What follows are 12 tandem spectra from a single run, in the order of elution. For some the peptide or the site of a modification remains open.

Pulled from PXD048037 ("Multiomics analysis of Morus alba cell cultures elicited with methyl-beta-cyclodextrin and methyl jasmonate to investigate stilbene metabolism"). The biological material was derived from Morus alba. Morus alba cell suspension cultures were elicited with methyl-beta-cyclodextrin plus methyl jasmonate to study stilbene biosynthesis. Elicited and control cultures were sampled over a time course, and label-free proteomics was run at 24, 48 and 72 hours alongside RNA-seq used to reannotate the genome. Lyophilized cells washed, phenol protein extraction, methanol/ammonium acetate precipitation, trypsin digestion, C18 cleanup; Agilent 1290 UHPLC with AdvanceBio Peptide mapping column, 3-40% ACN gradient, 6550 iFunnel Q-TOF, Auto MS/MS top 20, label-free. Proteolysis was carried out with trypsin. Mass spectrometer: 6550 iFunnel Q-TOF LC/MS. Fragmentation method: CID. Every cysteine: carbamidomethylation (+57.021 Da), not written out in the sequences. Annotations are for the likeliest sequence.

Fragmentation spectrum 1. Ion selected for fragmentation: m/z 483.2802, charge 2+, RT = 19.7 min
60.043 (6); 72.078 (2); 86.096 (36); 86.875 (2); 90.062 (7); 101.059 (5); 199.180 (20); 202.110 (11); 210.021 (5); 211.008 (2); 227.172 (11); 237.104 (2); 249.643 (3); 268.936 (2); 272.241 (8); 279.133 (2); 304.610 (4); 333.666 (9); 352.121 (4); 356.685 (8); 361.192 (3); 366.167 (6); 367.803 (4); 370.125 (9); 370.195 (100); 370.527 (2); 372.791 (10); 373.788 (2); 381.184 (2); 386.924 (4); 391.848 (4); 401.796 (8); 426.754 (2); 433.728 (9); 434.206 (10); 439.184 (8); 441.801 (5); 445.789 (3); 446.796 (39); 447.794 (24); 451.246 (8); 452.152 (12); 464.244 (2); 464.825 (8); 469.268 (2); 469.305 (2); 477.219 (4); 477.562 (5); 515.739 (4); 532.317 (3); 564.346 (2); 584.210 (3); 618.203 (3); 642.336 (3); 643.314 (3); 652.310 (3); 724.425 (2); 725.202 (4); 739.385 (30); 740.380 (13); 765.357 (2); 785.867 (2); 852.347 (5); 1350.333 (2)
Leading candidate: unidentified

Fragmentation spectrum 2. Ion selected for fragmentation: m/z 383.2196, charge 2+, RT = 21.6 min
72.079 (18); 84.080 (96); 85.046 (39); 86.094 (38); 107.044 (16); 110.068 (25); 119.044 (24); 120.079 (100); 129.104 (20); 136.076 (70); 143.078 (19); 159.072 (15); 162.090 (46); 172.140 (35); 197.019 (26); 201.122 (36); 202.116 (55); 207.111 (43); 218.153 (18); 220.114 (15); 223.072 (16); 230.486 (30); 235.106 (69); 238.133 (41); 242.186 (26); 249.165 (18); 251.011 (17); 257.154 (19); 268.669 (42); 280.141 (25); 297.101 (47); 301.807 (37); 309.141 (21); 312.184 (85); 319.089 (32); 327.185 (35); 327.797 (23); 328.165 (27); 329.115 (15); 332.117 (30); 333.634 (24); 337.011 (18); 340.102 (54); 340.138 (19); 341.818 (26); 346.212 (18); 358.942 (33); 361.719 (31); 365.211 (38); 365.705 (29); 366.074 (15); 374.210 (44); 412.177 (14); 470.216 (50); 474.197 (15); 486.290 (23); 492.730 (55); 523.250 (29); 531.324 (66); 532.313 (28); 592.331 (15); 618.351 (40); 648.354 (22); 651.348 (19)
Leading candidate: no peptide assigned

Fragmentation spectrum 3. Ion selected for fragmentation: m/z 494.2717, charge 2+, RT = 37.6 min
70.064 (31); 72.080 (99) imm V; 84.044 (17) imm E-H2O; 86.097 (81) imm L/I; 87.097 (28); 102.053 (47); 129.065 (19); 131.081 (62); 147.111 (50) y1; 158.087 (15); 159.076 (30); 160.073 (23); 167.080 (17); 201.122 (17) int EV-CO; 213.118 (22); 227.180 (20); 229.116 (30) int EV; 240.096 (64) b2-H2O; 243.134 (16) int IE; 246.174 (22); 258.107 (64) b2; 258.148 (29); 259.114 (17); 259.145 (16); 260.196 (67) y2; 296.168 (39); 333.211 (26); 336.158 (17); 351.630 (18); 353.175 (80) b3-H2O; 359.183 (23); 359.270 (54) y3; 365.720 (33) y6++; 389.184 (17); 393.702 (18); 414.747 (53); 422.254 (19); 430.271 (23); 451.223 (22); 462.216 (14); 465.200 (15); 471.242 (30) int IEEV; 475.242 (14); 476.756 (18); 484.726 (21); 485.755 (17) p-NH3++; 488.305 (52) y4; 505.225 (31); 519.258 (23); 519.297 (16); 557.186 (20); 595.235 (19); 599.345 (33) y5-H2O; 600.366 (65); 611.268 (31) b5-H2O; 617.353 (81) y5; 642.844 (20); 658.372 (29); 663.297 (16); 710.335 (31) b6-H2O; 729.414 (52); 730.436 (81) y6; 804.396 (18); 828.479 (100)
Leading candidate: EQIEEVLK
Assignment confidence: probable
Formula: C43H74N10O16
Monoisotopic mass: 986.5284 Da
Error: +0.4 ppm
Explained intensity: 47%
Protein match: Agmatine deiminase (L484_005320, W9R8W8)
Stretches of unproven order: E1-Q2

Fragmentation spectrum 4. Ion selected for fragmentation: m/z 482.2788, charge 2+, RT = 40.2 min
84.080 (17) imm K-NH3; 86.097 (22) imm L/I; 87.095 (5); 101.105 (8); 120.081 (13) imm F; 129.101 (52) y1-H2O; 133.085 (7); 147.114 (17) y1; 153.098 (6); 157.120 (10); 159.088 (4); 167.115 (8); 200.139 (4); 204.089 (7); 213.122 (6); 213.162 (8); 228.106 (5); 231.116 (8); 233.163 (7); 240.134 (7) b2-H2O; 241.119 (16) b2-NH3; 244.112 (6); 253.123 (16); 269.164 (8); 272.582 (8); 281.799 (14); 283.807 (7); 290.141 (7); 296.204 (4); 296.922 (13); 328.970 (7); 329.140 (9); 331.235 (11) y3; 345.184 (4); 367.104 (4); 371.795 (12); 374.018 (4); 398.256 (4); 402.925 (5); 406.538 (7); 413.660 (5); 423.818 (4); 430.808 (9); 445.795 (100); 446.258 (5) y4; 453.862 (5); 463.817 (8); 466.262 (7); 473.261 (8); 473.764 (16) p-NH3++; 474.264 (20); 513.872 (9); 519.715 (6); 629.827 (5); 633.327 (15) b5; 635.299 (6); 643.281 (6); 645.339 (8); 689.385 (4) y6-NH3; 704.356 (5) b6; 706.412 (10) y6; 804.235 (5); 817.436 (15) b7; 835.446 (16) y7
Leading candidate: KEFLDALK
Assignment confidence: probable
Formula: C45H74N10O13
Monoisotopic mass: 962.5437 Da
Error: -0.7 ppm
Explained intensity: 35%
Protein match: Glutathione S-transferase (L484_007415, W9QCS7)
Stretches of unproven order: F3-L4

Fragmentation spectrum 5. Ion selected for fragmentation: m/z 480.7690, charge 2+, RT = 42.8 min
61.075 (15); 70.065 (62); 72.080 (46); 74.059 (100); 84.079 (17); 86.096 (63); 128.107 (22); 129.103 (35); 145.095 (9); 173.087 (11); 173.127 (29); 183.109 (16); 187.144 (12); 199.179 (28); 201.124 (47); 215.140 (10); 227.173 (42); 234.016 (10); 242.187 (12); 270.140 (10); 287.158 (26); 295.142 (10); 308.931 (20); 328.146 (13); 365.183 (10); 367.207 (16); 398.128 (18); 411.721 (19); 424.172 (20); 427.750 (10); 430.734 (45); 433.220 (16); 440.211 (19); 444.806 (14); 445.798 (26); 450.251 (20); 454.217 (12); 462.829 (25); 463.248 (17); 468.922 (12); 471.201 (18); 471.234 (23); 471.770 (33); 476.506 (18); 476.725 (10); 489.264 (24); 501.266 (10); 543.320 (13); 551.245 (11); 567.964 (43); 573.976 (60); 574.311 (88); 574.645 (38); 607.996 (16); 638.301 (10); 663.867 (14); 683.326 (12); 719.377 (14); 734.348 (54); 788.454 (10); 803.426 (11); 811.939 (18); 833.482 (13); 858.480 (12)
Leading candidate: unknown

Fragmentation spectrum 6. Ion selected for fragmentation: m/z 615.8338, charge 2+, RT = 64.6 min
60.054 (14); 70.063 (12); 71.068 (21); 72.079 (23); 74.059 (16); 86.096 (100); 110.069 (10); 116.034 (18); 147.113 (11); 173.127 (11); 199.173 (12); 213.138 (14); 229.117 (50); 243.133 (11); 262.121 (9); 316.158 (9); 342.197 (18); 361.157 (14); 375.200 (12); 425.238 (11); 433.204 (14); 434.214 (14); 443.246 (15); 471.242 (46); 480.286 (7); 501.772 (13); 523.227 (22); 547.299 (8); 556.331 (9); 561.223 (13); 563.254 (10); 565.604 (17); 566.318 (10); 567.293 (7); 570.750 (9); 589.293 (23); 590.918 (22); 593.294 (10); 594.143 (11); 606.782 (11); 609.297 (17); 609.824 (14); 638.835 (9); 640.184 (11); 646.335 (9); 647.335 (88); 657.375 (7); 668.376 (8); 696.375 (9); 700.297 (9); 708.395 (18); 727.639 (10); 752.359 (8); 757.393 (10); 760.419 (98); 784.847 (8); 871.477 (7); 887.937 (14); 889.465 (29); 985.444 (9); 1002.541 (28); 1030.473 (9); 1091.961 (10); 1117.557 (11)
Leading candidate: unidentified

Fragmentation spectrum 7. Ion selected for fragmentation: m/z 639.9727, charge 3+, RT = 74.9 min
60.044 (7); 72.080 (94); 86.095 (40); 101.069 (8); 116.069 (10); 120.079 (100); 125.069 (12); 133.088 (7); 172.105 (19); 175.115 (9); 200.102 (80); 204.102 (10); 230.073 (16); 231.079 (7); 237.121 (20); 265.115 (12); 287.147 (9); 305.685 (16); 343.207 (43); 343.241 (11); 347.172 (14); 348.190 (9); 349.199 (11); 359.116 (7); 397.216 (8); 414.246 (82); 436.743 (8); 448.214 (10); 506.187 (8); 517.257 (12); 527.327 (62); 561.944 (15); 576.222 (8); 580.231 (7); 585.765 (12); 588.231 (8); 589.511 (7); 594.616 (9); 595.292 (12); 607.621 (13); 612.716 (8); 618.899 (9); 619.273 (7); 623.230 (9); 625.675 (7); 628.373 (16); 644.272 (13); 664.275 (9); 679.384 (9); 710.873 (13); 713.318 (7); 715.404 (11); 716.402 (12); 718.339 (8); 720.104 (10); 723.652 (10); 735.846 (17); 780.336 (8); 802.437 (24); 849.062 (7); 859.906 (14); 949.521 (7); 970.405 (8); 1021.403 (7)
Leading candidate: no peptide assigned

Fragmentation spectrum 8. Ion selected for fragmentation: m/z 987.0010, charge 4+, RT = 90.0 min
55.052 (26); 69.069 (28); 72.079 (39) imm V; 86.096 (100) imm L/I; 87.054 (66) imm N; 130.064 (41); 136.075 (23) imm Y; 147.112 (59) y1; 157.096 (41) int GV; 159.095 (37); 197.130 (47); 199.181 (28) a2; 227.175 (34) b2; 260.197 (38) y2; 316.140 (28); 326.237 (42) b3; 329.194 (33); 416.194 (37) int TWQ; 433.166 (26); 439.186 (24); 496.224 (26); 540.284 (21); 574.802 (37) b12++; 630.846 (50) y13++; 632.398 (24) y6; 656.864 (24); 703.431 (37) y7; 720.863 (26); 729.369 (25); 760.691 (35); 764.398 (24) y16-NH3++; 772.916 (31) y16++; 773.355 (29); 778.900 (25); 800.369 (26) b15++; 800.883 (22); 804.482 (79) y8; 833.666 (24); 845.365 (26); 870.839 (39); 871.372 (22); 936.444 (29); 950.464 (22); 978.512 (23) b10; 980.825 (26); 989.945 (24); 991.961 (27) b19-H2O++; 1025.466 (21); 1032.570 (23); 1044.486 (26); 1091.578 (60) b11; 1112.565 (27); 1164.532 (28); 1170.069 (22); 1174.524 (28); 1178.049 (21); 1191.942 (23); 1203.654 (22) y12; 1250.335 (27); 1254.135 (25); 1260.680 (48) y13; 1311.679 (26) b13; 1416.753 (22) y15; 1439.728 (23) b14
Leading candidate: ILVAGSHADNLGYQCGGWTITWQGVGGNDITAGTTILK
Assignment confidence: probable
Formula: C174H270N48O55S
Monoisotopic mass: 3943.9527 Da
Error: +5.6 ppm
Explained intensity: 51%
Protein match: beta-glucosidase (L484_009351, W9RE06)
Stretches of unproven order: A4-N10, G16-W22, G24-V25, G27-I30, G33-I36

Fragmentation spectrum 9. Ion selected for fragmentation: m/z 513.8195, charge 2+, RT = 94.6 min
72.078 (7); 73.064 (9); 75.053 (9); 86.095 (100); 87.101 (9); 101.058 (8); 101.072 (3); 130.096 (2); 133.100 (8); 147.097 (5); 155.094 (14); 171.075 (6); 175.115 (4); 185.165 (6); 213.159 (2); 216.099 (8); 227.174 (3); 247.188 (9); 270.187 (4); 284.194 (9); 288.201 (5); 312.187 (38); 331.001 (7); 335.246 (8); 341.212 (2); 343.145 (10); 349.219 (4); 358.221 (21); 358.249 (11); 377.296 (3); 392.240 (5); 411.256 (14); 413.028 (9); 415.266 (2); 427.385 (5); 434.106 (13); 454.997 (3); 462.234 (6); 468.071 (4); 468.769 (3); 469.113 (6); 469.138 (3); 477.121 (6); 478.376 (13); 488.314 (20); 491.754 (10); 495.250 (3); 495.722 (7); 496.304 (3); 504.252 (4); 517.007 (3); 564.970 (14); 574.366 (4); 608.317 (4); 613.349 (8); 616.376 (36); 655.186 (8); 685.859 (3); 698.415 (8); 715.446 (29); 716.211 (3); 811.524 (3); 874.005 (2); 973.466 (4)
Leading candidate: none found

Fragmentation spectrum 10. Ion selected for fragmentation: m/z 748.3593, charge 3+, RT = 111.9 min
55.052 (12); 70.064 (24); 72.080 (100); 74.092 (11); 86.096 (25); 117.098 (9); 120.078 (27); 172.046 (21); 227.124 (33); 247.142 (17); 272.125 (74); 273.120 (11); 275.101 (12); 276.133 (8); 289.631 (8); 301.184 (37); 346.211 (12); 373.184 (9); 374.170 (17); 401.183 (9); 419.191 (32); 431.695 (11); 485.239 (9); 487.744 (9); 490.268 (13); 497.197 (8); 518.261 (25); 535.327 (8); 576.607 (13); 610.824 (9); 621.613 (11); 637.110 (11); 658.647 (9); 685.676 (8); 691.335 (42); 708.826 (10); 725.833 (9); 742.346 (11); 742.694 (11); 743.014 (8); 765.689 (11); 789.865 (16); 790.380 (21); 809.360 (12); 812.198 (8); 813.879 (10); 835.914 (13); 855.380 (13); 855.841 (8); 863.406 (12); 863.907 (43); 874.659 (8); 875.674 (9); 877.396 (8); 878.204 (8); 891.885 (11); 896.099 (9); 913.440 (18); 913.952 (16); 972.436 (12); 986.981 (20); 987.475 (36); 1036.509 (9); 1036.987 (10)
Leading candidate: unknown

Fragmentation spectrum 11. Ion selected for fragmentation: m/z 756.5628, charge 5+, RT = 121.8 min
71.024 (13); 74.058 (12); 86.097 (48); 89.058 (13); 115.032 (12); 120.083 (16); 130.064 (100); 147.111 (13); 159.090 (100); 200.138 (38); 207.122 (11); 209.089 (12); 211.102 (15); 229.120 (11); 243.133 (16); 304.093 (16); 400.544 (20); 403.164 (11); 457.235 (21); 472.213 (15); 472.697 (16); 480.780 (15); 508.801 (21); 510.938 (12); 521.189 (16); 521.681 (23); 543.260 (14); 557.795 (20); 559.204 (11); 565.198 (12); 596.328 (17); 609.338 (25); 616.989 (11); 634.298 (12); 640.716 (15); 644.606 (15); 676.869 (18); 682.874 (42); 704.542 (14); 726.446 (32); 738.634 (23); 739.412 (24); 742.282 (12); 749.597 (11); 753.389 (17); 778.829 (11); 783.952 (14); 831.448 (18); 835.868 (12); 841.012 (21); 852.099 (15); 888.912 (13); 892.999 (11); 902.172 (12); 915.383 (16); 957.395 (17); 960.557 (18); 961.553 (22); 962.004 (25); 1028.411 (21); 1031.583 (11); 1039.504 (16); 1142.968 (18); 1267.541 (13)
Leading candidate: no peptide assigned

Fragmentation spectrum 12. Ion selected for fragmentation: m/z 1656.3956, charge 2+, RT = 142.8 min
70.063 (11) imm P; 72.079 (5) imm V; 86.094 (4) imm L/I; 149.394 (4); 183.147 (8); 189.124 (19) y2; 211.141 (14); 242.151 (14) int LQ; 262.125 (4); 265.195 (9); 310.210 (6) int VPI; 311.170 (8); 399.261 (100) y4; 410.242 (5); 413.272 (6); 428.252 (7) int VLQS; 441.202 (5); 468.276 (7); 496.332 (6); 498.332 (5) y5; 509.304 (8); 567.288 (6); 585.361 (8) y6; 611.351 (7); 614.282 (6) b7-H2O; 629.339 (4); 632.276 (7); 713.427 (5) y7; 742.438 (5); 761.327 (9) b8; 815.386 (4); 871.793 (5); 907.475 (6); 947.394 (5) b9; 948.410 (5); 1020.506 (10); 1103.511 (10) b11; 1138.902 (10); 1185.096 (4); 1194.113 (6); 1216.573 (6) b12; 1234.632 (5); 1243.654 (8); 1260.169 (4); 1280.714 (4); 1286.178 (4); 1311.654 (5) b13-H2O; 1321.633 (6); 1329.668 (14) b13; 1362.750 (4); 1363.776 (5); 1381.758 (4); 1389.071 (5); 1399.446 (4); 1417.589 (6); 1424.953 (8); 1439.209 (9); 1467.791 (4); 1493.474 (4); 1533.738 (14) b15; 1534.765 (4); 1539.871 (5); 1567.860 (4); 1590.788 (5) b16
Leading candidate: STTGDGLEWGVLLGFGPGLTVETVVLQSVPIVA
Assignment confidence: probable
Formula: C152H243N35O47
Monoisotopic mass: 3310.7701 Da
Error: +2.0 ppm
Explained intensity: 50%
Stretches of unproven order: S1-E8, G10-V11, G14-F15, P17-L26, P30-I31, V32-A33